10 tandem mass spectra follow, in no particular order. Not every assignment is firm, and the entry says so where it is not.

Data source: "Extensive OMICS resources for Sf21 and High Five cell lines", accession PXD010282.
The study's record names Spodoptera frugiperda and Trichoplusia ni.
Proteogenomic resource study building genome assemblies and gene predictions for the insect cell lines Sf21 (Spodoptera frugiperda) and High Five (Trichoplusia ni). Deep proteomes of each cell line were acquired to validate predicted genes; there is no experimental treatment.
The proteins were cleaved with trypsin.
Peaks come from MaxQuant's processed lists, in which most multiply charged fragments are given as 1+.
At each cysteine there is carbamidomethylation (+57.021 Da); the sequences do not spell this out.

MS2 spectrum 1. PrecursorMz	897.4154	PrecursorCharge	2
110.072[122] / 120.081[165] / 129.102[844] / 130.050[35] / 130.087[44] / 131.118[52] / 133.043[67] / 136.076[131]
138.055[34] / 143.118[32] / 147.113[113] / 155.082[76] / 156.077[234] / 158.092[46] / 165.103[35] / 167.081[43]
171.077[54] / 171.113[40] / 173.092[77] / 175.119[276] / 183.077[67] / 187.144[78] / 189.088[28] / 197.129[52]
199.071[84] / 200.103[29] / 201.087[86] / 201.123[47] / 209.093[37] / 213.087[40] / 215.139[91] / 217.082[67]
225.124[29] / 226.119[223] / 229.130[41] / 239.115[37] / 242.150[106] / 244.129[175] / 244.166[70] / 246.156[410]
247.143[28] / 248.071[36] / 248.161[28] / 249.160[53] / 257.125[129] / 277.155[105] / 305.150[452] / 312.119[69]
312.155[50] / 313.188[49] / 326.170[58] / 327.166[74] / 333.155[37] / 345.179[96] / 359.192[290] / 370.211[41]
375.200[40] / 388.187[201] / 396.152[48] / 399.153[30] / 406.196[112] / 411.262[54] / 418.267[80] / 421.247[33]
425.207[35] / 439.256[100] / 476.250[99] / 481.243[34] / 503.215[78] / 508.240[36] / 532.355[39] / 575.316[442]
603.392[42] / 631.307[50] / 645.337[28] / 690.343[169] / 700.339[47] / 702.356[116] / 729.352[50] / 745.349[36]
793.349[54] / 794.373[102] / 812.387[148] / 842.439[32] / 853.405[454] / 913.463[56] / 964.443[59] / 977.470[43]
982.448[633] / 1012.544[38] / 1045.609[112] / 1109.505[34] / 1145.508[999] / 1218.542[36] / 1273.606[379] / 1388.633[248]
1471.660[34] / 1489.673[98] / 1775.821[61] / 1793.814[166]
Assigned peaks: y1 +R 175.119; y2 +A 246.156; y3 +E 375.200; y4 +T 476.250; y5 +V 575.316; y6 +D 690.343; y7 +Y 853.405; y8 +E 982.448; y9 +Y 1145.508; y10 +K 1273.606; y11 +D 1388.633; y12 +T 1489.673; y12 2+ 745.349; b2 +(fo)-YL 305.150; b3 +T 406.196; b6 +DKY 812.387; y1-NH3 158.092; y2-NH3 229.130; y8-H2O 964.443; y12-H2O 1471.660; b3-H2O 388.187; b4-H2O 503.215; b5-H2O 631.307; b6-H2O 794.373; a2 277.155; precursor 1793.814; int EA-CO 173.092; int EA-H2O 183.077; int LT-CO 187.144; int TD-CO 189.088; int LT-H2O 197.129; int TD-H2O 199.071; int EA 201.087; int VT 201.123; int LT 215.139; int TD 217.082; int DK 244.129; int TDK-H2O 327.166; int TDK 345.179; int TDKY 508.240; imm Y 136.076
Top candidate: (fo)-YLTDKYEYDVTEAR
Estimated confidence: 90%
Next best: nothing close

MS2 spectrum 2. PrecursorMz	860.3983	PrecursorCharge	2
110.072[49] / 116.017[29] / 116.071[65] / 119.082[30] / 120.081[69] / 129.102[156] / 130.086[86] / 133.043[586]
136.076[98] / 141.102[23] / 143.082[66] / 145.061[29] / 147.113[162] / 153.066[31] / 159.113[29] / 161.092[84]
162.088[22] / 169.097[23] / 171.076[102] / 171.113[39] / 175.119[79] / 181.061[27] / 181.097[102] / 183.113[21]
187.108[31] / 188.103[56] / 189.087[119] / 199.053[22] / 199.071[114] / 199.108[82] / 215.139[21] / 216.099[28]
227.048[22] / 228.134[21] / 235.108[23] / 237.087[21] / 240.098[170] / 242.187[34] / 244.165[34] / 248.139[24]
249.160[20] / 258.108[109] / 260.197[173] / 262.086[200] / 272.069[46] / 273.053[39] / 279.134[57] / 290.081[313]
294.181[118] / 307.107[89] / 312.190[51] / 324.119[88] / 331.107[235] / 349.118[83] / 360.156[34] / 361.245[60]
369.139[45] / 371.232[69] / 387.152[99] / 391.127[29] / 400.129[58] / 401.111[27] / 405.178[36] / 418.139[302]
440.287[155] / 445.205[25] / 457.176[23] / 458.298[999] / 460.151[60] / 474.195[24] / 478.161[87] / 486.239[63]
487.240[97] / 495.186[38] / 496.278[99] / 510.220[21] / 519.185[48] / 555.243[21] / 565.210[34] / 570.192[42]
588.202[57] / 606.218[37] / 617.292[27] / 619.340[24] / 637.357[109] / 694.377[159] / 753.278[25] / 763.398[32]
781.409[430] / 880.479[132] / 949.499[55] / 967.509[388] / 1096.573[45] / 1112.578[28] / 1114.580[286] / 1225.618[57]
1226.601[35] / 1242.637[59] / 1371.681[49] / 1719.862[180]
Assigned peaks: no assignments
Top candidate: unknown

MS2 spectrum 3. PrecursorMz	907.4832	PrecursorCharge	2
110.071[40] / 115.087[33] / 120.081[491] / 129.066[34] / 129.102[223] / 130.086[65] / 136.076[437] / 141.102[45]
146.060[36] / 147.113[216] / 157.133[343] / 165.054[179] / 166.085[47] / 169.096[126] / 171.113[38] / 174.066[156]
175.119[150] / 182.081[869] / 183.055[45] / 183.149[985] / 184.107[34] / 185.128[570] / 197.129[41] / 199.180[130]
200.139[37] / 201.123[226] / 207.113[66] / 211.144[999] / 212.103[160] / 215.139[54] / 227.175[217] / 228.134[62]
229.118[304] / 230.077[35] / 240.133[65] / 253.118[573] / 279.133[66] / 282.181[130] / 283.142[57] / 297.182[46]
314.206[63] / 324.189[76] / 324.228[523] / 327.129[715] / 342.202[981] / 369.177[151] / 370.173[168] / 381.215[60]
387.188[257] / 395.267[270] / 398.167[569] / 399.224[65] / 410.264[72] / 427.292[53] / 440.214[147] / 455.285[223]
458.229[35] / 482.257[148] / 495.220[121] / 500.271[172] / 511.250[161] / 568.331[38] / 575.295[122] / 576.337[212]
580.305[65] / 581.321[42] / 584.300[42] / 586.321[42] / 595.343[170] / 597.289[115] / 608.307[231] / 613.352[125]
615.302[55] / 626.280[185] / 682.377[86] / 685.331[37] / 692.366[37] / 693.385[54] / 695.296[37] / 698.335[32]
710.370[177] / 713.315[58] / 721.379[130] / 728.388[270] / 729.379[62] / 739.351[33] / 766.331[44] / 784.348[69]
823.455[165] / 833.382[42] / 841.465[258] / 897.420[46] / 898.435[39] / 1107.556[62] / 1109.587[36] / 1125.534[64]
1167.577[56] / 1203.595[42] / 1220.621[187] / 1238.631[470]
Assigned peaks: y1 +Y 182.081; y2 +A 253.118; y5 +PIL 576.337; b2 +LD 229.118; b3 +I 342.202; b4 +L 455.285; b6 +GT 613.352; b7 +D 728.388; b8 +L 841.465; b11 +PND 1167.577; b12 +A 1238.631; b3-H2O 324.189; b6-H2O 595.343; b7-H2O 710.370; b8-H2O 823.455; b12-H2O 1220.621; a2 201.123; a3 314.206; a4 427.292; int API 282.181; int PIL 324.228; int PND 327.129; int LGTD 387.188; int APIL 395.267; int PNDA 398.167; int DILG 399.224; int DLPN 440.214; int PNDAP 495.220; int PNDAPI 608.307; imm Y 136.076
Top candidate: LDILGTDLPNDAPILAY
Estimated confidence: 99%
Next best: nothing close

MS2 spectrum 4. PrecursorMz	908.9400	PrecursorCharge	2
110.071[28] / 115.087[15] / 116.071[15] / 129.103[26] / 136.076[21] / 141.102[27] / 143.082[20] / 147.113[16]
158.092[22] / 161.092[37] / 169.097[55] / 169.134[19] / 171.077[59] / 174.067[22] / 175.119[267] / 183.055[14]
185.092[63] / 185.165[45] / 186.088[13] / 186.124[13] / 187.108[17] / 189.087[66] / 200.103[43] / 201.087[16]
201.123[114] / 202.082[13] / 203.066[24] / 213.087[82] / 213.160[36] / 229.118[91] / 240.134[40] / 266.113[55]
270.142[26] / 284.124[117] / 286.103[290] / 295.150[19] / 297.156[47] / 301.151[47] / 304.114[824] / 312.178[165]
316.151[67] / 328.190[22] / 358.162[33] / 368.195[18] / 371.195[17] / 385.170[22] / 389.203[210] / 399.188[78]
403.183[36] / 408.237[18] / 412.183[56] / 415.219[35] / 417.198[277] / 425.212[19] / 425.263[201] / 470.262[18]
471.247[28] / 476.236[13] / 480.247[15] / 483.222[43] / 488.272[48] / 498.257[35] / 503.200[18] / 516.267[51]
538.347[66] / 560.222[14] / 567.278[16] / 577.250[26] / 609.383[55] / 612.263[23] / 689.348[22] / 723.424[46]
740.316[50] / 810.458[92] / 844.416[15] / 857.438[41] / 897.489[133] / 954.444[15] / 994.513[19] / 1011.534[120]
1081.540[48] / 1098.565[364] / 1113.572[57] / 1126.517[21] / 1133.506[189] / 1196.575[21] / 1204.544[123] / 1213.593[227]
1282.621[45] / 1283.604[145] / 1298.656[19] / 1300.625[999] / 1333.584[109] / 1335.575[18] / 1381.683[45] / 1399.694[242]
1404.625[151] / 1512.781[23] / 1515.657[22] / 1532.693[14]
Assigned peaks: y1 +R 175.119; y2 +H 312.178; y3 +L 425.263; y4 +I 538.347; y5 +A 609.383; y6 +N 723.424; y7 +S 810.458; y8 +S 897.489; y9 +N 1011.534; y10 +S 1098.565; y11 +D 1213.593; y12 +S 1300.625; y13 +V 1399.694; y14 +L 1512.781; b2 +TS 189.087; b3 +D 304.114; b4 +L 417.198; b5 +V 516.267; y1-NH3 158.092; y2-NH3 295.150; y3-NH3 408.237; y9-NH3 994.513; y10-NH3 1081.540; y11-NH3 1196.575; y12-H2O 1282.621; y12-NH3 1283.604; y13-H2O 1381.683; b2-H2O 171.077; b3-H2O 286.103; b4-H2O 399.188; b5-H2O 498.257; a2 161.092; a4 389.203; a5 488.272; int VS-H2O 169.097; int LV-CO 185.165; int NA 186.088; int VS 187.108; int DL-CO 201.123; int SN 202.082; int SD 203.066; int LV 213.160; int DL 229.118; int SDL 316.151; int DLV 328.190; int SDLV 415.219; imm H 110.071
Top candidate: TSDLVSDSNSSNAILHR via the M+1 peak
Estimated confidence: 90%
Next best: nothing close

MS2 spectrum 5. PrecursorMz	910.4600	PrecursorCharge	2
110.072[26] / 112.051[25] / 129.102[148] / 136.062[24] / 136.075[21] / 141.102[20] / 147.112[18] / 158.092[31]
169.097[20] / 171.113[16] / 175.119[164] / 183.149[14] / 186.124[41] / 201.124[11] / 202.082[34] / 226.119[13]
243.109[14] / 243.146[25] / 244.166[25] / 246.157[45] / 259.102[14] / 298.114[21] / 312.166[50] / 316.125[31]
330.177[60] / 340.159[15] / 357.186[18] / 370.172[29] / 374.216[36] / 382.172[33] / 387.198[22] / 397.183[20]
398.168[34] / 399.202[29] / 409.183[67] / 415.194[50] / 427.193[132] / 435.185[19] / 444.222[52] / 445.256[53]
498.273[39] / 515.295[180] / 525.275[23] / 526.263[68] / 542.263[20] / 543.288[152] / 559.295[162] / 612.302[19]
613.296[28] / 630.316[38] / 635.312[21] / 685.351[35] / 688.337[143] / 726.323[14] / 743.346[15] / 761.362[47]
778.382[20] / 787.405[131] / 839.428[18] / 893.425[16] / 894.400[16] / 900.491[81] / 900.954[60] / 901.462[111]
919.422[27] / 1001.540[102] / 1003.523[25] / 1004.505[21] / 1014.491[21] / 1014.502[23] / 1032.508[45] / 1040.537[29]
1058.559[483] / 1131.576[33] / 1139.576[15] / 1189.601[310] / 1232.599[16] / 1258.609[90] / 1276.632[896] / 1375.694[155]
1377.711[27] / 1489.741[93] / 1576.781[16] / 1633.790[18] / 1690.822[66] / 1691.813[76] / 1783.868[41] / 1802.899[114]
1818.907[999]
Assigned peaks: y1 +R 175.119; y2 +A 246.157; y3 +Q 374.216; y4 +A 445.256; y5 +N 559.295; y6 +E 688.337; y7 +V 787.405; y8 +L 900.491; y9 +T 1001.540; y10 +G 1058.559; y11 +M 1189.601; y12 +S 1276.632; y13 +V 1375.694; y14 +N 1489.741; y15 +S 1576.781; y16 +G 1633.790; y17 +G 1690.822; b2 +KG 186.124; b3 +G 243.146; b4 +S 330.177; b5 +N 444.222; b6 +V 543.288; b7 +S 630.316; b8 +M 761.362; b10 +GT 919.422; b11 +L 1032.508; b12 +V 1131.576; y1-NH3 158.092; y3-NH3 357.186; y5-NH3 542.263; y10-H2O 1040.537; y12-H2O 1258.609; b2-NH3 169.097; b3-NH3 226.119; b4-H2O 312.166; b5-NH3 427.193; b6-H2O 525.275; b6-NH3 526.263; b7-H2O 612.302; b7-NH3 613.296; b8-H2O 743.346; b11-H2O 1014.502; b16-H2O 2+ 778.382; a6 515.295; precursor-H2O 2+ 900.954; precursor 1818.907; int SN 202.082; int GSN 259.102; int GGSN 316.125; precursor-H2O 2+ isotope 901.462; y17 isotope 1691.813
Top candidate: KGGSNVSMGTLVENAQAR via the M+1 peak
Estimated confidence: 99%
Next best: nothing close

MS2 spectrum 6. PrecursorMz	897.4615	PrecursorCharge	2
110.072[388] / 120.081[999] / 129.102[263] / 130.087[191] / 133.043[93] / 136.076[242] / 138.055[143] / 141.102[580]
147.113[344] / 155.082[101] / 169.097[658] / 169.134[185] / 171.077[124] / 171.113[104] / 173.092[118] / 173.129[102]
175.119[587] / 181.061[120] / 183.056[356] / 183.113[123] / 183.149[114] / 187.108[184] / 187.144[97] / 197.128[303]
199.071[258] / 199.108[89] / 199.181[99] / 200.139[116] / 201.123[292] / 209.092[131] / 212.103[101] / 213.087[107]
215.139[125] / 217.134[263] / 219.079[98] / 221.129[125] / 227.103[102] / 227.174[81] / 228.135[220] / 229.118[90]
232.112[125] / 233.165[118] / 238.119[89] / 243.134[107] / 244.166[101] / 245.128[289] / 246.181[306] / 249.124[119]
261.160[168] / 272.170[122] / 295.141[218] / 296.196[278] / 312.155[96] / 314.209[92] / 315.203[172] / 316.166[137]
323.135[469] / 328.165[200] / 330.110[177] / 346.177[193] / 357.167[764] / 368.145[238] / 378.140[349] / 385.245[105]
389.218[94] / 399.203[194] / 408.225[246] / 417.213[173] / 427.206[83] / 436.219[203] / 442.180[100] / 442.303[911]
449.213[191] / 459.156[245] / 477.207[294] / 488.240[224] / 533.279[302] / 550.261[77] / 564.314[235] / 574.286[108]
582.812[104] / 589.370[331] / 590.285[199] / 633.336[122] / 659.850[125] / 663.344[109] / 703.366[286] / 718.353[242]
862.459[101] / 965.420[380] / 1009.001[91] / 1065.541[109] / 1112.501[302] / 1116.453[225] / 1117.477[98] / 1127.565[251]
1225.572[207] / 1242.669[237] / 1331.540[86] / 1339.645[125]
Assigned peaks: y1 +K 147.113; y2 +V 246.181; y4 +PV 442.303; y5 +F 589.370; b2 +AP 169.097; b3 +F 316.166; b4 +T 417.213; y1-H2O 129.102; y1-NH3 130.087; y11-CH4SO 1242.669; b4-H2O 399.203; a2 141.102; a4 389.218; int PVV 296.196; int PFT-H2O 328.165; int PFT 346.177; imm F 120.081
Top candidate: APFTAN(deam)DIM(ox)NIFPVVK
Estimated confidence: 45%
Next best: APFTANDIM(ox)N(deam)IFPVVK (30%); something else (25%)
These differ only in where the modification sits.

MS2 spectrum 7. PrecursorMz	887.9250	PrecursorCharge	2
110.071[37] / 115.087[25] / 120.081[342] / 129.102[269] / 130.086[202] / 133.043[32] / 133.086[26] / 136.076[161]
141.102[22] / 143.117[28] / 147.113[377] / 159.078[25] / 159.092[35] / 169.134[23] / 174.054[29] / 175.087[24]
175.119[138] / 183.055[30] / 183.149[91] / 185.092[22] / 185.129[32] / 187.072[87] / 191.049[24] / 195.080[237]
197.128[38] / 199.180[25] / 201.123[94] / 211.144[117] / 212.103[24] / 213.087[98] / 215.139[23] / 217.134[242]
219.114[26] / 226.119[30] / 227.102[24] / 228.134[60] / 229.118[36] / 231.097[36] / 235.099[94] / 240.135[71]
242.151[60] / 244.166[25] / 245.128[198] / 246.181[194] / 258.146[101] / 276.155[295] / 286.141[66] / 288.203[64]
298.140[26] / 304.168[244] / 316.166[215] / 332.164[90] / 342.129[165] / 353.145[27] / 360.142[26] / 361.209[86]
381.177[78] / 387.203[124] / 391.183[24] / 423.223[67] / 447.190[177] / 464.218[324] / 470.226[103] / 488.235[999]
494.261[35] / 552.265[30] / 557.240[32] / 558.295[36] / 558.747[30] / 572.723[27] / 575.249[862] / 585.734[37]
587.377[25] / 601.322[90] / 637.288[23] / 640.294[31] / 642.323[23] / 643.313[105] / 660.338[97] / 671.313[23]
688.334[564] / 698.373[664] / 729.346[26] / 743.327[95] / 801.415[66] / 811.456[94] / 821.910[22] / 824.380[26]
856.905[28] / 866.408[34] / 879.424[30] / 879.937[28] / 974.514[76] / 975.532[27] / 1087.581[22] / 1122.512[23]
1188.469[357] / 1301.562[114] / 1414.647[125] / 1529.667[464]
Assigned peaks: y1 +K 147.113; y2 +V 246.181; y3 +D 361.209; y5 +LI 587.377; b2 +DA 187.072; b3 +V 286.141; b8 879.424; b11 +VGD(ca) 1188.469; b12 +L 1301.562; b13 +I 1414.647; b14 +D 1529.667; y1-H2O 129.102; y1-NH3 130.086; y11-H2O 2+ 642.323; y15-NH3 2+ 821.910; a2 159.078; a3 258.146; imm Y 136.076
Top candidate: DAVSTLYEVGDLIDVK + a calcium ion in place of two protons (+37.947 Da) (site open)
Estimated confidence: 90%
Next best: nothing close

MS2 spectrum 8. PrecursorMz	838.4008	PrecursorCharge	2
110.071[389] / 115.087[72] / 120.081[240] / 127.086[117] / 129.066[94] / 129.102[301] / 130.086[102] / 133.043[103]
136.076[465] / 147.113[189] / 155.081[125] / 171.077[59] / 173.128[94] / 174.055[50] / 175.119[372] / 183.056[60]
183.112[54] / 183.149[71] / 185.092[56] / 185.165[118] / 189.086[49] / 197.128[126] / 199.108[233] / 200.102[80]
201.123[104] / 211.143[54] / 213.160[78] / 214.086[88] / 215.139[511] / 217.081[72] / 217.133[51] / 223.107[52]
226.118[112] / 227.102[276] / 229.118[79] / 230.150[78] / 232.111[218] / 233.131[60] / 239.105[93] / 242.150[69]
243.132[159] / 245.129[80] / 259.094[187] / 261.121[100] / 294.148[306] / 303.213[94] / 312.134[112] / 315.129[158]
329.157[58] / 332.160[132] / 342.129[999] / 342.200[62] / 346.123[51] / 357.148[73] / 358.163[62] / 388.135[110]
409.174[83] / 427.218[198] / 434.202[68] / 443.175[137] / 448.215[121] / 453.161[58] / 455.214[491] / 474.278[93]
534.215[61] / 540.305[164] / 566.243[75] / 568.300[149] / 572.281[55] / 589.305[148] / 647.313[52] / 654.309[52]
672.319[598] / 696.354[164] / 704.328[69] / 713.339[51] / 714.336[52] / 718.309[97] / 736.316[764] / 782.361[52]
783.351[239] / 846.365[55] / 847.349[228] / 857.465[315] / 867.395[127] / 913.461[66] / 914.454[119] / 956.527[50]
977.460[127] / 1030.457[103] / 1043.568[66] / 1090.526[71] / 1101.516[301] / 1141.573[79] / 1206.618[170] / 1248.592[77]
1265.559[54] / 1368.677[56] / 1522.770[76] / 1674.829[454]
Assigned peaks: y1 +K 147.113; y2 +M(ox) 294.148; y3 +D 409.174; y6 +PTE 736.316; y8 +LQ 977.460; b2 +EI 243.132; y1-H2O 129.102; y1-NH3 130.086; y2-CH4SO 230.150; y6-CH4SO 672.319; y6-H2O 718.309; y7-H2O 846.365; y7-NH3 847.349; y8-CH4SO 913.461; y10-CH4SO 1141.573; b5-H2O 566.243; b11-NH3 1248.592; a2 215.139
Top candidate: EIPEDLLQPTEDM(ox)K via the M+2 peak
Estimated confidence: 99%
Next best: nothing close

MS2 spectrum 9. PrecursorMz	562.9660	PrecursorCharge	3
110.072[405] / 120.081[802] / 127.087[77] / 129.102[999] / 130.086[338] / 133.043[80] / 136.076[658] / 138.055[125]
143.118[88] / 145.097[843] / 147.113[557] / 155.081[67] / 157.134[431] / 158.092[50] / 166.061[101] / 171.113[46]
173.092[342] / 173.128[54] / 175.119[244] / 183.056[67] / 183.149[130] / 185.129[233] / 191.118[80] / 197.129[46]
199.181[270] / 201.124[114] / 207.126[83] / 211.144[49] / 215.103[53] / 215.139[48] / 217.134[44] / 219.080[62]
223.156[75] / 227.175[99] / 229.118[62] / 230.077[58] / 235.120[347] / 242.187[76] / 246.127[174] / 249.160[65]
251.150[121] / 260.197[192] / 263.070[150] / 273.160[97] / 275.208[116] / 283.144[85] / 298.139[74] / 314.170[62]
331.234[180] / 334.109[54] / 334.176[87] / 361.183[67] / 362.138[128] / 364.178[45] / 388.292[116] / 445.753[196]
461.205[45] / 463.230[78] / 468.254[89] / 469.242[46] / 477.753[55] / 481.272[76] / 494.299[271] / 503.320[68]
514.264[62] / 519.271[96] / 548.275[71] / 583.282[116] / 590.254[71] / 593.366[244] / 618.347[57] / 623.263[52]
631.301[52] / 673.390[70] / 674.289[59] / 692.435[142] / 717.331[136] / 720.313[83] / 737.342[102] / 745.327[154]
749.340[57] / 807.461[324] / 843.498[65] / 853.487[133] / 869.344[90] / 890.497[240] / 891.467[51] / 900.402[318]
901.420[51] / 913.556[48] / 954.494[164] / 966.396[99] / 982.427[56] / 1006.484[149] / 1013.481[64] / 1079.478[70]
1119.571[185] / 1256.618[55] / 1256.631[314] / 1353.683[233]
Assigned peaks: y1 +K 147.113; y2 +K 275.208; y3 +L 388.292; y4 +D 503.320; y5 +D 618.347; y7 +CL 891.467; y8 +D 1006.484; y9 +L 1119.571; y10 +H 1256.631; y11 +P 1353.683; b2 +LA 185.129; y1-H2O 129.102; y1-NH3 130.086; a2 157.134; int PHLD 463.230; int PHLDC 623.263; imm H 110.072; imm F 120.081; imm C(cam) 133.043
Top candidate: LAFPHLDCLDDLKK via the M+2 peak
Estimated confidence: 99%
Next best: nothing close

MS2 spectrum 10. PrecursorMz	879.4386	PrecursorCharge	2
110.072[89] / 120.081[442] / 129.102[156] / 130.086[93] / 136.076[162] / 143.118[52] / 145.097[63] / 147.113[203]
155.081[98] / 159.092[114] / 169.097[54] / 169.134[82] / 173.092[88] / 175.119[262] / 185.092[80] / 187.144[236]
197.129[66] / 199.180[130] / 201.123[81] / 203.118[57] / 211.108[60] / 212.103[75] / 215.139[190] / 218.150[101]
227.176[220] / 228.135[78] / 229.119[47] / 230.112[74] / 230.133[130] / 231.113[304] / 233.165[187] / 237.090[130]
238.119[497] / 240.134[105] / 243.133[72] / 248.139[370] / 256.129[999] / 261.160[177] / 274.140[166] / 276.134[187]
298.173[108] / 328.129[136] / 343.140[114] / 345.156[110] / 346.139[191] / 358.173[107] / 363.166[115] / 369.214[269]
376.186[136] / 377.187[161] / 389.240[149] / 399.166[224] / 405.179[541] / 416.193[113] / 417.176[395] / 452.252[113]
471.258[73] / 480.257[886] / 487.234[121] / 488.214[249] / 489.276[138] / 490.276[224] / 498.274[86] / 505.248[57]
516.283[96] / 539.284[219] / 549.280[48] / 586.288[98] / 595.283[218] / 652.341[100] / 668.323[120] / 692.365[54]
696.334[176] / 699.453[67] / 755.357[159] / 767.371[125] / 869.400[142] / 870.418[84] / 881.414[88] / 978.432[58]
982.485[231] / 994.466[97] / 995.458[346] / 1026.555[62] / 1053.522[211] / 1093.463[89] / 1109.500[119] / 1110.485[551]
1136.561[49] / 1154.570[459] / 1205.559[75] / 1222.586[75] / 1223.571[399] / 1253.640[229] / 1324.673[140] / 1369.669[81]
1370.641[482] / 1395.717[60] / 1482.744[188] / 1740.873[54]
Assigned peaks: y1 +K 147.113; y2 +A 218.150; y4 +SF 452.252; y5 +S 539.284; y6 +E 668.323; y7 +S 755.357; y8 +N 869.400; y9 +L 982.485; y10 +A 1053.522; y11 +T 1154.570; y12 +V 1253.640; y13 +A 1324.673; y14 +A 1395.717; y15 +S 1482.744; b2 +QF 276.134; b3 +S 363.166; y1-H2O 129.102; y1-NH3 130.086; y2-NH3 201.123; y11-H2O 1136.561; b3-H2O 345.156; b3-NH3 346.139; b4-H2O 416.193; b4-NH3 417.176; b5-H2O 487.234; b5-NH3 488.214; a2 248.139; int SAA-H2O 212.103; int SAA 230.112; imm F 120.081
Top candidate: QFSAAVTALNSESSFAK
Estimated confidence: 99%
Next best: nothing close